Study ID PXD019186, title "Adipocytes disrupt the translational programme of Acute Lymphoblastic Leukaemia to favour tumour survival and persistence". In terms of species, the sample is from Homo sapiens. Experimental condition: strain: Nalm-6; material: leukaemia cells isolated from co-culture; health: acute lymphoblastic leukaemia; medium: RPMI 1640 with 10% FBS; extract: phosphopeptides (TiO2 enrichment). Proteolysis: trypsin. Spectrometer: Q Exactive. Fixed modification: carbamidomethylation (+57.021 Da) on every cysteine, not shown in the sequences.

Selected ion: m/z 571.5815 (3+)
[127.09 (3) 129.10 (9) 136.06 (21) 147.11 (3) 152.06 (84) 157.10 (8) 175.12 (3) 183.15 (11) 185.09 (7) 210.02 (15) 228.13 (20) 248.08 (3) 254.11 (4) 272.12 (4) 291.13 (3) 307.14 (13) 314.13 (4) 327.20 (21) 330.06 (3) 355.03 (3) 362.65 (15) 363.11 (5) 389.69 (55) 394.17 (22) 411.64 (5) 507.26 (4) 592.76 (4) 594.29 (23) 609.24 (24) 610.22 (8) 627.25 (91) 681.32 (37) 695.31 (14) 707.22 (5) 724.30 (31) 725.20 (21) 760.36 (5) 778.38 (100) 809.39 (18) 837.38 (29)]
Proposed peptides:
1. NS[Phospho]RDGDPLPSSLSCK - 99%
Mods: phosphorylation on S2 | Error: -0.6 ppm | Bonds covered: 9 of 14 | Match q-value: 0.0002 | Protein match: Diphosphomevalonate decarboxylase (MVD, P53602) | Residues: 95-109 | Neutral mass: 1711.723 Da | Order not shown by the fragments: N1-D6
Annotated peaks: 129.10 [y_1-H2O]; 147.11 [y_1]; 157.10 [int PS-CO]; 185.09 [int PS]; 254.11 [int PSS-H2O]; 272.12 [int PSS]; 307.14 [y_2]; 314.13 [b_6-H3PO4^2]; 362.65 [b_7-H3PO4^2]; 363.11 [b_6^2]; 389.69 [y_7^2]; 394.17 [y_3]; 411.64 [b_7^2]; 507.26 [y_4]; 594.29 [y_5]; 627.25 [b_6-H3PO4]; 681.32 [y_6]; 707.22 [b_6-H2O]; 724.30 [b_7-H3PO4]; 760.36 [y_7-H2O]; 778.38 [y_7]; 837.38 [b_8-H3PO4]